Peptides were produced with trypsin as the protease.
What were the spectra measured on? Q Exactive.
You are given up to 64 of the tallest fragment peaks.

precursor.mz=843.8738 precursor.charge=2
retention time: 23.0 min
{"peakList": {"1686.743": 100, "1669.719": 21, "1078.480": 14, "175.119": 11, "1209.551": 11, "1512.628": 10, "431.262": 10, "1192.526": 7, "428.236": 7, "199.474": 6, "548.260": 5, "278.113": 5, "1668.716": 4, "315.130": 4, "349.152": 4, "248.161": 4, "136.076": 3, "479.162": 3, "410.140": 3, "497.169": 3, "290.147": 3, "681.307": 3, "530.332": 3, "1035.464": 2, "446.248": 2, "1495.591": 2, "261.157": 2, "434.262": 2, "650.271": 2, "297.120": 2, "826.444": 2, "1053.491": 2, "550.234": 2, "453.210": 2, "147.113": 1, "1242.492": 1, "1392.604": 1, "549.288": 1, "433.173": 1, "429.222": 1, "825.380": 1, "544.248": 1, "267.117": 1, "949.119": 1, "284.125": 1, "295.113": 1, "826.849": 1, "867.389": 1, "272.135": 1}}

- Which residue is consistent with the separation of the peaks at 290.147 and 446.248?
  Difference 156.101, in line with arginine (R) (residue mass 156.101).

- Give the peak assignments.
  m/z 175.119: y1 +R
m/z 290.147: y2 +D
m/z 446.248: y3 +R
m/z 548.260: y8²⁺
m/z 1209.551: y9 +N
m/z 278.113: b2 +YN
m/z 349.152: b3 +A
m/z 1512.628: b12
m/z 272.135: y2-H2O
m/z 428.236: y3-H2O
m/z 429.222: y3-NH3
m/z 544.248: y4-NH3
m/z 681.307: y5-NH3
m/z 867.389: y6-NH3
m/z 1078.480: y8-NH3
m/z 1192.526: y9-NH3
m/z 1392.604: y11-NH3
m/z 1495.591: b12-NH3
m/z 1686.743: prec
m/z 297.120: internal NAE-H2O
m/z 315.130: internal NAE
m/z 650.271: internal PNWHD
m/z 136.076: imm. Y

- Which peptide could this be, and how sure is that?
  * YNAENPNWHDRDR | 0.99

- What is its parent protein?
  Transketolase (tkt, A0A0B7GWP7, Treponema phagedenis), residues 49 to 61.